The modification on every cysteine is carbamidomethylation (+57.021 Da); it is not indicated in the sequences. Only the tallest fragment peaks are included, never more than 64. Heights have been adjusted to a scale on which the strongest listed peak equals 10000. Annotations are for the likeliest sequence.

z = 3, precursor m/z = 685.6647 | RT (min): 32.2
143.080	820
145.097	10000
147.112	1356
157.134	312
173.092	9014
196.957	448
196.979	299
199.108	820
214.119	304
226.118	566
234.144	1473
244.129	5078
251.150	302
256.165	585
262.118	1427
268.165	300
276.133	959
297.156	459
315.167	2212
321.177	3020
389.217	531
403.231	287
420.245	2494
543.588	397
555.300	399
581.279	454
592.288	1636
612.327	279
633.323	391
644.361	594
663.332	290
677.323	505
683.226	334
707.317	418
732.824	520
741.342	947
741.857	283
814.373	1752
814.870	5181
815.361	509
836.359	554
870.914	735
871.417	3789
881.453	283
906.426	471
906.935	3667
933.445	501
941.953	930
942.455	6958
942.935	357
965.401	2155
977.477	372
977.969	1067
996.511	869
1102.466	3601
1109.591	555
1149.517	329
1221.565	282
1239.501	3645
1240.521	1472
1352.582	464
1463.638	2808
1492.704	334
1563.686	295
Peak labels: y1 147.112 | y2 234.144 | y3 321.177 | y4 420.245 | y6 592.288 | y7 707.317 | y8 836.359 | y9 965.401 | y10 1102.466 | y11 1239.501 | y12 1352.582 | y14++ 814.373 | y15++ 870.914 | y16++ 906.426 | y17++ 941.953 | y18++ 977.477 | b2 173.092 | b3 244.129 | b4 315.167 | y13-NH3 1463.638 | y17-NH3++ 933.445 | b3-H2O 226.118 | b4-H2O 297.156 | a2 145.097 | internal AA 143.080 | internal AAA 214.119 | internal LH 251.150 | internal AAL 256.165 | internal FQ 276.133 | internal LFQ 389.217 | internal AALF 403.231
Leading candidate: TAAALFQLHHEEDGDVSSK (99%)

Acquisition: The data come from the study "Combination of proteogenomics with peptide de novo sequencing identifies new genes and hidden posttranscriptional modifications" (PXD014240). Derived from Sordaria macrospora. Recorded for this sample: strain: R19027 (wild type); genotype: wild type; genome: PRJNA391581; material: mycelium; time: 7 days; medium: BMM liquid medium; method: trypsin digestion, pH 8. The proteins had been digested by trypsin.